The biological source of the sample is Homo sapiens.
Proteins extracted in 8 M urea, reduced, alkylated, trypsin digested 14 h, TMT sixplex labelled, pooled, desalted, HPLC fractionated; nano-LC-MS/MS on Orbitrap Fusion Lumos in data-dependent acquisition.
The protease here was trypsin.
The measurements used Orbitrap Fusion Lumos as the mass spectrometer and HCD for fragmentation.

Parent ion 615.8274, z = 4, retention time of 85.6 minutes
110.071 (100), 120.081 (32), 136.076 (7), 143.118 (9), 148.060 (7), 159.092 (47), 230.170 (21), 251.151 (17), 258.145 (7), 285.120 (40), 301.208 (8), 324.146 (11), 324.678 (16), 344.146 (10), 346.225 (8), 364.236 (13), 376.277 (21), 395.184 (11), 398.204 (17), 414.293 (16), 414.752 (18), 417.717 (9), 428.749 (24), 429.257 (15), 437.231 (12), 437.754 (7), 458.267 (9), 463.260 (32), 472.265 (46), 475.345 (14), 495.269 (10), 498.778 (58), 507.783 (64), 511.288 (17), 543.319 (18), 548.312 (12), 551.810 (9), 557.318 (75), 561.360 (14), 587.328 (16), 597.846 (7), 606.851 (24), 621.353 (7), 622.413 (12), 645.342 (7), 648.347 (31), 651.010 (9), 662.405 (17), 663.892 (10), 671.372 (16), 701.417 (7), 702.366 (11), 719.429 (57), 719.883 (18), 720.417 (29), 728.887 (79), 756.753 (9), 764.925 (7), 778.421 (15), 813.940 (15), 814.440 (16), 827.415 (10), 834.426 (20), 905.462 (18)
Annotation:
- y1, 148.060
- y2, 285.120
- y3, 398.204
- y4, 511.288
- y5, 648.347
- y5^2, 324.678
- y6, 834.426
- y6^2, 417.717
- y7, 905.462
- b1, 301.208
- b2, 414.293
- b3, 561.360
- b4, 662.405
- b5, 719.429
- b6^2, 428.749
- b7^2, 472.265
- b8^2, 507.783
- b9^2, 557.318
- b10^2, 606.851
- b11^2, 671.372
- b12^2, 728.887
- b13^2, 778.421
- b14^2, 813.940
- b5-18, 701.417
- b7-18^2, 463.260
- b8-18^2, 498.778
- b9-18^2, 548.312
- b10-18^2, 597.846
- b12-18^2, 719.883
- internal HL, 251.151
- internal SAV, 258.145
- internal WH, 324.146
- internal VED, 344.146
- internal HLL, 364.236
- internal AWH, 395.184
- internal WHL, 437.231
- H immonium, 110.071
- F immonium, 120.081
- W immonium, 159.092
- tag ion, 230.170
- b14^2+i, 814.440
Candidates, best first: {"[TMT6plex]-AIFTGHSAVVEDVAWHLLHE": "99%"}
Monoisotopic mass: 2459.2800 Da
Protein's organism: Homo sapiens
Observed mass: 2459.280 Da
Peptide ends: one end was not made by the enzyme
Order taken from the database: none